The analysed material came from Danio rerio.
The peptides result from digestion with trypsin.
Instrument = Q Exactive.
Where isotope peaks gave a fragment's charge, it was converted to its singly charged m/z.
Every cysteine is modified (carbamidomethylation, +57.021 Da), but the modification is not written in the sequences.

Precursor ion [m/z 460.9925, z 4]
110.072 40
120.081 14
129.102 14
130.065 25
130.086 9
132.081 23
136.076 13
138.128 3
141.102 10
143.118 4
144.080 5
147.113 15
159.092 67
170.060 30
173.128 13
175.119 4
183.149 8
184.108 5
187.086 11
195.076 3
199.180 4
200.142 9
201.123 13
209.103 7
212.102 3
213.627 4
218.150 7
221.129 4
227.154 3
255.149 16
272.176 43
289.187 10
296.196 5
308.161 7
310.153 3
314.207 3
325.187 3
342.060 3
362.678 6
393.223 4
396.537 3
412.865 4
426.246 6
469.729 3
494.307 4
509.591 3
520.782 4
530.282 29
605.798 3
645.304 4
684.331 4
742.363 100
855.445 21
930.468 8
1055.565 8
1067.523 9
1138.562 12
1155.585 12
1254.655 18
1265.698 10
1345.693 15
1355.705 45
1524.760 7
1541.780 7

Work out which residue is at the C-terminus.
Lysine, written K.

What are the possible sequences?
WIWTVDRPDFVHAAK (confident)

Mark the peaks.
imm. W (159.092) | y12 (1355.705) | a2 (272.176) | imm. H (110.072) | y11 (1254.655) | y1 (147.113) | y1-H2O (129.102) | imm. F (120.081) | y2-NH3 (201.123) | y10-NH3 (1138.562) | y10 (1155.585) | y3 (289.187) | y1-NH3 (130.086) | y2 (218.150) | y13-NH3 (1524.760) | y13 (1541.780) | int(HA) (209.103) | y4 (426.246) | y9^2 (520.782) | y4^2 (213.627)

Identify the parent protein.
Nebulin isoform X1 (neb, A0AC58GGB3), residues 5283 to 5297.

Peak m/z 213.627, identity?
Peak at m/z 213.627, assigned y4^2: the last 4 residues (HAAK), charge 2+.